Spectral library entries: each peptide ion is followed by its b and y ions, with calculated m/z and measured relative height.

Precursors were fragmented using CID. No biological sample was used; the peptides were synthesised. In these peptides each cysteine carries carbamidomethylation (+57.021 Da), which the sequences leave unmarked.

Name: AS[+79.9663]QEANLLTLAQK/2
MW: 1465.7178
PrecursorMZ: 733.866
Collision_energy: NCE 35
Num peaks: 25
239.043 3 b2
275.171 13 y2
337.216 2 y6(2+)
346.208 44 y3
367.101 1 b3
393.758 1 y7(2+)
459.293 54 y4
496.144 5 b4
560.340 100 y5
567.181 4 b5
614.848 18 y11(2+)
673.424 61 y6
681.224 11 b6
698.348 5 y12(2+)
786.508 31 y7
794.308 11 b7
900.551 41 y8
907.392 8 b8
971.588 26 y9
1008.440 6 b9
1100.631 14 y10
1121.524 11 b10
1192.561 13 b11
1228.690 3 y11
1320.620 7 b12

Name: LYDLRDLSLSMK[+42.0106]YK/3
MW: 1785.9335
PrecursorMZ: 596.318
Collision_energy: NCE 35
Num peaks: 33
240.644 4 y3(2+)
277.155 12 b2
306.165 2 y4(2+)
310.176 4 y2
331.187 1 b5(2+)
349.681 8 y5(2+)
388.701 2 b6(2+)
392.182 3 b3
406.223 7 y6(2+)
445.243 6 b7(2+)
449.739 6 y7(2+)
480.282 23 y3
488.759 16 b8(2+)
505.266 3 b4
506.281 7 y8(2+)
545.301 27 b9(2+)
563.794 4 y9(2+)
588.817 6 b10(2+)
611.322 19 y4
641.845 1 y10(2+)
661.367 3 b5
698.354 58 y5
739.390 8 b12(2+)
755.900 100 y12(2+)
776.394 6 b6
811.438 14 y6
820.921 6 b13(2+)
837.432 18 y13(2+)
889.478 7 b7
898.470 10 y7
976.510 11 b8
1089.594 4 b9
1176.626 1 b10

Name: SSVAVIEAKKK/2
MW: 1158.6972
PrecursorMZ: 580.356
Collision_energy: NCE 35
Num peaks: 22
175.071 1 b2
274.140 14 b3
275.208 12 y2
345.177 27 b4
358.737 2 y6(2+)
403.303 5 y3
408.271 10 y7(2+)
444.245 41 b5
474.340 22 y4
493.324 42 y9(2+)
507.303 2 b10(2+)
536.840 8 y10(2+)
557.329 9 b6
603.382 32 y5
686.372 5 b7
716.466 100 y6
757.409 7 b8
815.535 58 y7
885.504 7 b9
886.572 51 y8
985.640 7 y9
1013.599 41 b10

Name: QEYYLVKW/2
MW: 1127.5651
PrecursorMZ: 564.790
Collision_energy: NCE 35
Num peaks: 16
205.097 62 y1
258.108 6 b2
273.176 2 y4(2+)
333.192 55 y2
421.172 4 b3
432.261 40 y3
436.239 11 y6(2+)
462.745 56 b7(2+)
545.345 35 y4
584.235 5 b4
697.319 4 b5
708.408 11 y5
796.388 17 b6
871.471 13 y6
924.483 100 b7
1000.514 3 y7